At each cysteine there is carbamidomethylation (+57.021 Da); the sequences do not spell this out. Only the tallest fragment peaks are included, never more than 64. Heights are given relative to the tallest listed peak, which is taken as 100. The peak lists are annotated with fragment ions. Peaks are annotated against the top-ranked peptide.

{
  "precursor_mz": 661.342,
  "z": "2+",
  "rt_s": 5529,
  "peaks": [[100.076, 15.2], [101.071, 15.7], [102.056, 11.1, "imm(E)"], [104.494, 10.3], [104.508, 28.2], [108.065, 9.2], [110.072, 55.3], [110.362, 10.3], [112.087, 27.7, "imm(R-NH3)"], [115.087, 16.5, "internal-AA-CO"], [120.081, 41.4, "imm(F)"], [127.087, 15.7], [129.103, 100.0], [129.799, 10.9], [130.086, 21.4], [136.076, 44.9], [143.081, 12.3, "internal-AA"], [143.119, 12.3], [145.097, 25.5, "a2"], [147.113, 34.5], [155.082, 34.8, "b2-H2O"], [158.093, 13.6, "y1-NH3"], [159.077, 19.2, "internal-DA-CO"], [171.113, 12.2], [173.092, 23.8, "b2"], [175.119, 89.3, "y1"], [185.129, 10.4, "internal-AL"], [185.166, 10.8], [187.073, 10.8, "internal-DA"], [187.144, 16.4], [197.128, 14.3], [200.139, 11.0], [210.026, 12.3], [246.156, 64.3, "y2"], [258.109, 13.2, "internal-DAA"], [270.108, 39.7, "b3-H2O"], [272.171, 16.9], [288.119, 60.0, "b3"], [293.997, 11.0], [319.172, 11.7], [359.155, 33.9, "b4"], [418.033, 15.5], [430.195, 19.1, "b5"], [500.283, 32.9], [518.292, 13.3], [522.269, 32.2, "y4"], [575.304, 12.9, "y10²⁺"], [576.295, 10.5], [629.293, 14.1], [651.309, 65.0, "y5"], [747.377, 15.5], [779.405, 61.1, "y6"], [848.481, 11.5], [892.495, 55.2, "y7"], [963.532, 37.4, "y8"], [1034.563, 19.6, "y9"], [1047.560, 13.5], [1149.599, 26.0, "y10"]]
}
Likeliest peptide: ATDAALKEFEAR [near certain]
PTMs: none
Elemental formula: C57H92N16O20
Monoisotopic mass: 1320.6674 Da
Share of listed intensity explained: 58%
Backbone bonds with an ion: 9 of 11
From protein: Large ribosomal subunit protein bL9 (rplI, Q7WL32)
Location: 39-50
Observed mass: 1320.669 Da

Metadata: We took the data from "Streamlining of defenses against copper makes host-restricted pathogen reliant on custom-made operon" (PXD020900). Organism of origin: Bordetella bronchiseptica. Experimental condition: material: cells; medium: Stainer-Scholte medium. enzyme=trypsin. For these measurements the instrument was Q Exactive.